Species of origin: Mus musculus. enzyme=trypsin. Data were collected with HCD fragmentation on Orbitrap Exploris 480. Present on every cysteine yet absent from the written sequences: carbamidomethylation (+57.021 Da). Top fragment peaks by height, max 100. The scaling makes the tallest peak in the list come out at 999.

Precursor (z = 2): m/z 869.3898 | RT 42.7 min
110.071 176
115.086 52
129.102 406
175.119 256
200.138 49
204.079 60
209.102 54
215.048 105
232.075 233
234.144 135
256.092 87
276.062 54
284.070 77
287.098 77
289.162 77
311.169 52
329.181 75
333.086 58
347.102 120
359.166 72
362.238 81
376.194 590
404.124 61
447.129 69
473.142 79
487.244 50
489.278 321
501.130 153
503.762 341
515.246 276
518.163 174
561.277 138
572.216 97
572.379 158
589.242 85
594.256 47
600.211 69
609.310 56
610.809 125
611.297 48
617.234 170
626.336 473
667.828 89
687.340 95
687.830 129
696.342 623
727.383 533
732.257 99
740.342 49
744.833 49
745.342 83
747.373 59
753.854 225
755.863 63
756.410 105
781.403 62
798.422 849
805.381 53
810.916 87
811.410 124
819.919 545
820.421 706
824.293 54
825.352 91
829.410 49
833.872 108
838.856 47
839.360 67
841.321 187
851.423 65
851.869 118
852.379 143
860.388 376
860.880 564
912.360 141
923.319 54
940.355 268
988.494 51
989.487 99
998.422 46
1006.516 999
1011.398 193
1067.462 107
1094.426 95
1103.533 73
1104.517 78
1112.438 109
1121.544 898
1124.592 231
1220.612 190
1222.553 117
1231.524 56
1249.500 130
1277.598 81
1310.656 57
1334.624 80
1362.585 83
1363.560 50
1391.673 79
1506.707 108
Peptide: ACDGNVDHAATHISNR
Confidence: very high
Mods: only the fixed ones | Chemical formula: C68H108N26O26S | Precursor error: +0.1 ppm | Explained intensity: 67% | From protein: NEDD8 ultimate buster 1 (Nub1, P54729)
Identified fragments: 1006.516 = y9; 1121.544 = y10; 798.422 = y7; 696.342 = y13^2; 376.194 = y3; 860.880 = prec-NH3^2; 727.383 = y6; 626.336 = y5; 860.388 = prec-H2O^2; 503.762 = y9^2; 489.278 = y4; 940.355 = b9; 175.119 = y1; 232.075 = b2; 753.854 = y14^2; 1011.398 = b10; 1220.612 = y11; 110.071 = imm. H; 518.163 = b5; 617.234 = b6; 912.360 = a9; 561.277 = y10^2; 1249.500 = b12; 687.830 = y13-NH3^2; 610.809 = y11^2; 347.102 = b3; 1112.438 = b11; 1506.707 = y14; 833.872 = y15^2; 989.487 = y9-NH3; 732.257 = b7; 687.340 = y13-H2O^2; 1094.426 = b11-H2O; 825.352 = y15-NH3^2; 667.828 = y12^2; 589.242 = a6; 745.342 = y14-NH3^2; 1362.585 = b13; 1391.673 = y13; 1104.517 = y10-NH3; 287.098 = int DGN; 289.162 = y2; 1103.533 = y10-H2O; 359.166 = y3-NH3; 600.211 = b6-NH3; 447.129 = int CDGN; 404.124 = b4; 204.079 = a2; 333.086 = int CDG; 609.310 = y5-NH3; 209.102 = int HA